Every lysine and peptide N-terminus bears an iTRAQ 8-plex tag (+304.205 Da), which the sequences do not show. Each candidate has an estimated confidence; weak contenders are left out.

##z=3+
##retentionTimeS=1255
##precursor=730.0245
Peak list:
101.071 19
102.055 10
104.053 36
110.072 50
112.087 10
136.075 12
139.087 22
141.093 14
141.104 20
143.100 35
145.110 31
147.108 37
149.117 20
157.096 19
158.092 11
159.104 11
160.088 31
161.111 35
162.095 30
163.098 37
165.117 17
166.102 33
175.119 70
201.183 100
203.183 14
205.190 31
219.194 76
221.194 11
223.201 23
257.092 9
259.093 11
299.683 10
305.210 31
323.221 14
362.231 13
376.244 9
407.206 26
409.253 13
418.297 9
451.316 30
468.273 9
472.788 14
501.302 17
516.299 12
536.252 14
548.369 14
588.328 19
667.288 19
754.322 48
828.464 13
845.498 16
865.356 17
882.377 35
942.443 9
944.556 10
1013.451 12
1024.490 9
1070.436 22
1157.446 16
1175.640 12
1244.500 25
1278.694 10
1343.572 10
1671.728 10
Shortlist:
* GRPMVVSSGMQSMETMR: 99%
Chemical formula: C81[13C]7H154N27[15N]O28S4
Bonds covered: 12 of 16
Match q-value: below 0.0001
Protein match: N-acetylneuraminate-9-phosphate synthase (A0A3Q1FQH6)
Organism: Acanthochromis polyacanthus
Precursor neutral mass: 2187.052 Da
Order not fixed by the main ion series: R2-V5, T15-M16
Ions assigned: 101.071 -> imm(Q) | 102.055 -> imm(E) | 104.053 -> imm(M) | 112.087 -> imm(R-NH3) | 158.092 -> y1-NH3 | 175.119 -> y1 | 299.683 -> b3-NH3^2+ | 305.210 -> tag ion | 362.231 -> b1 | 407.206 -> y3 | 472.788 -> b6^2+ | 501.302 -> b2-NH3 | 516.299 -> b7^2+ | 536.252 -> y4 | 588.328 -> b9^2+ | 667.288 -> y5 | 754.322 -> y6 | 828.464 -> b5-NH3 | 845.498 -> b5 | 865.356 -> y7-NH3 | 882.377 -> y7 | 944.556 -> b6 | 1070.436 -> y9 | 1175.640 -> b9 | 1244.500 -> y11 | 1343.572 -> y12

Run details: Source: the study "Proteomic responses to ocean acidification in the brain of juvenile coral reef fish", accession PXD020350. The biological material was derived from Acanthochromis polyacanthus. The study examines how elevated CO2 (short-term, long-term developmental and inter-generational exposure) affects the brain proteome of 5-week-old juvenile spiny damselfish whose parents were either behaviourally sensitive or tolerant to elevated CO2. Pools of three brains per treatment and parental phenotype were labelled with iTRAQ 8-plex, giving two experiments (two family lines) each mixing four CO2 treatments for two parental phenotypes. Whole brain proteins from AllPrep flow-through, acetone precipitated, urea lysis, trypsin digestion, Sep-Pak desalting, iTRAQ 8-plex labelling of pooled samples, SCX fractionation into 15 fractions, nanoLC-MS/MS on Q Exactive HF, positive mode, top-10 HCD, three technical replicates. Digest: trypsin. The mass spectrometer used for acquisition was Q Exactive HF.